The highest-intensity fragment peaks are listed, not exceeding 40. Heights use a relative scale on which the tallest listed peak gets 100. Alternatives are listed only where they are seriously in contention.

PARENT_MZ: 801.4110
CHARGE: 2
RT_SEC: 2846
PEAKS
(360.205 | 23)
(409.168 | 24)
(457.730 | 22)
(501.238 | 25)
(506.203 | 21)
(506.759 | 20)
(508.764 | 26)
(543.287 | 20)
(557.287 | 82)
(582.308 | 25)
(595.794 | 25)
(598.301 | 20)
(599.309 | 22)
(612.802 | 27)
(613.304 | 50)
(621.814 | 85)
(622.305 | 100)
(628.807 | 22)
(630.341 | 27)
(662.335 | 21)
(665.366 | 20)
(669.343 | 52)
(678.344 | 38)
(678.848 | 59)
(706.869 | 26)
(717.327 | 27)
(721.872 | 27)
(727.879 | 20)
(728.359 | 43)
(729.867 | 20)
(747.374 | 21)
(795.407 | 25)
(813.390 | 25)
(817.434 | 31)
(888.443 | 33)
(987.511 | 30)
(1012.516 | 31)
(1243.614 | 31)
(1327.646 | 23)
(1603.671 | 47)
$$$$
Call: EGGRTVGAGQVTEIVE (confidence 0.99)
Precursor error: +1.1 ppm | Share of listed intensity explained: 46% | From protein: Elongation factor Tu (tuf, A5FIJ9)
Annotation:
360.205  y3
817.434  y7
501.238  b5
728.359  b8
1012.516  b11
506.759  b11²⁺
557.287  b12²⁺
621.814  b13²⁺
678.344  b14²⁺
727.879  b15²⁺
582.308  b6-H2O
612.802  b13-H2O²⁺
613.304  b13-NH3²⁺
669.343  b14-H2O²⁺
678.848  b14²⁺ iso1

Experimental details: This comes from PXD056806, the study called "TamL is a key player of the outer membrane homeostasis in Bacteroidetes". Species: Flavobacterium johnsoniae. Experimental condition: medium: CYE medium. The digestion used trypsin. These spectra were measured on timsTOF Pro.